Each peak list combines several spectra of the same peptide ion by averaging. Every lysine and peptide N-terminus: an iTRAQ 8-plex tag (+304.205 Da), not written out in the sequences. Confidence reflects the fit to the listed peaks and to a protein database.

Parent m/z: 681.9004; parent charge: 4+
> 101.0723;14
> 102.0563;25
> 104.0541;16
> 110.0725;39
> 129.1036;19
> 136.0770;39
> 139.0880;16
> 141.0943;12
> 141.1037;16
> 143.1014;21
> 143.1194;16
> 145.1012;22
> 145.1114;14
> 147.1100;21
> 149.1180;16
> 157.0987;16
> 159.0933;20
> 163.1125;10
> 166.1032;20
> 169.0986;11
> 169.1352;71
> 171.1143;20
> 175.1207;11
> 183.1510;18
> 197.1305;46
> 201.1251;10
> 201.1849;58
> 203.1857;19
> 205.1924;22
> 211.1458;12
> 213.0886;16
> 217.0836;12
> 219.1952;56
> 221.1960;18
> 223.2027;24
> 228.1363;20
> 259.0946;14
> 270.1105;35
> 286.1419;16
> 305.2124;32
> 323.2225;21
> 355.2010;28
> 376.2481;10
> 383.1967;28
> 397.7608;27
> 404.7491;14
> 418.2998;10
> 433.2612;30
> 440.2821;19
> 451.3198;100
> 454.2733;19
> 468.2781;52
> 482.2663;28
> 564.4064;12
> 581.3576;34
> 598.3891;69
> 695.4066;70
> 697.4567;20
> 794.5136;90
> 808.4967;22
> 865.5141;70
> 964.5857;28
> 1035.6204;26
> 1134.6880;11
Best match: YINIGVAVDTPN(+0.98)GLVVPVFK
ID confidence: very strong, 99%
Other possibilities: n/a
Modified residues: deamidation on N12 | Formula: C114[13C]14H206N28[15N]2O34 | Share of listed intensity explained: 48% | Protein: Dihydrolipoyllysine-residue acetyltransferase component of pyruvate dehydrogenase complex (aceF, P06959) | Residues whose order the peaks leave open: D9-V16
What each peak is:
136.0770: Imm-Y
228.1363: int. GVA
270.1105: int. PN(+0.98)G
286.1419: int. AVD
305.2124: cleaved tag
383.1967: int. PN(+0.98)GL
397.7608: y4++
440.2821: a1+
451.3198: y1+
468.2781: b1+
482.2663: int. PN(+0.98)GLV
581.3576: b2+
598.3891: y2+
695.4066: b3+
697.4567: y3+
794.5136: y4+
808.4967: b4+
865.5141: b5+
964.5857: b6+
1035.6204: b7+
1134.6880: b8+

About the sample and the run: Species sampled: Escherichia coli. How were the ions fragmented? By HCD.